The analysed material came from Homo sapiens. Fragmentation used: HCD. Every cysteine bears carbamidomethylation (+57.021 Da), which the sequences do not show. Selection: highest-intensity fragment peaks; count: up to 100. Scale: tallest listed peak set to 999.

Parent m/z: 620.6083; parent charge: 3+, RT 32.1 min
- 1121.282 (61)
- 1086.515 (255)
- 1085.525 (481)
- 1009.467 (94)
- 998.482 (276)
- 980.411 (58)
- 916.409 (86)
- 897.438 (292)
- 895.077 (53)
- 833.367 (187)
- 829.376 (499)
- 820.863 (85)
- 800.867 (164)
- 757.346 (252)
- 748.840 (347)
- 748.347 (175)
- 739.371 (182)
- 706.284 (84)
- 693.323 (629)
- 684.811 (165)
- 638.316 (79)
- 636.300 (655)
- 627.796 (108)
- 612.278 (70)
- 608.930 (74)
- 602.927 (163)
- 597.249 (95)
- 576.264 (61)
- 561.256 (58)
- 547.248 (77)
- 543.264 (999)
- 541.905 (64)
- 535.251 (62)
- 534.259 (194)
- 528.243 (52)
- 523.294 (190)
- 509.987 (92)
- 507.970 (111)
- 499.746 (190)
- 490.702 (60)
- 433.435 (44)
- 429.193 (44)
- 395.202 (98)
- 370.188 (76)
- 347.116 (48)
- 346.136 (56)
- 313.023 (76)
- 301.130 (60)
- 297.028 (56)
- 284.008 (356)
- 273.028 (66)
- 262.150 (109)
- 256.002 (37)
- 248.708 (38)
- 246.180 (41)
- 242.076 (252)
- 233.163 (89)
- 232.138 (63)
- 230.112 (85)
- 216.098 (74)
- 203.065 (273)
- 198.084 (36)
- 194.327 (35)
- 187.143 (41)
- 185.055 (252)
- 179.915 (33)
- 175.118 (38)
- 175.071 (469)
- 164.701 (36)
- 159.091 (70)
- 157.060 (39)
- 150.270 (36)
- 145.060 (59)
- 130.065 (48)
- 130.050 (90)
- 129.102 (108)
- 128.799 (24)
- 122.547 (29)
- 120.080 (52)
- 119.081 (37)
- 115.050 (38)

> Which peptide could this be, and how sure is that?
{"DSGSQNWSTGTTDKYGR": "almost certain, 99%"}

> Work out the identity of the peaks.
mz,ion
543.264,y10++
636.300,y11++
693.323,y12++
829.376,y15++
1085.525,y10
175.071,a2
748.840,y13-NH3++
897.438,y8
998.482,y9
203.065,b2
757.346,y13++
185.055,b2-H2O
242.076,b3-H2O
534.259,y10-H2O++
499.746,y9++
523.294,y4
739.371,y6
748.347,y13-H2O++
684.811,y12-NH3++
800.867,y14++
262.150,y4++
627.796,y11-NH3++
395.202,y3
820.863,y15-NH3++
638.316,y5
370.188,y6++
216.098,int(SQ)
159.091,Imm-W
232.138,y2
301.130,int(NW)
145.060,int(SG)
347.116,b4
175.118,y1
198.084,int(SQ-H2O)

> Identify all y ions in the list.
y1, y2, y3, y4, y5, y6, y8, y9, y10, y11, y12, y13, y14 and y15.

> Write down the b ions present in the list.
b2 and b4.

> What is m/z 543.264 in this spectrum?
The identity of the m/z 543.264 peak is y10++: the last 10 residues (STGTTDKYGR), charge 2+.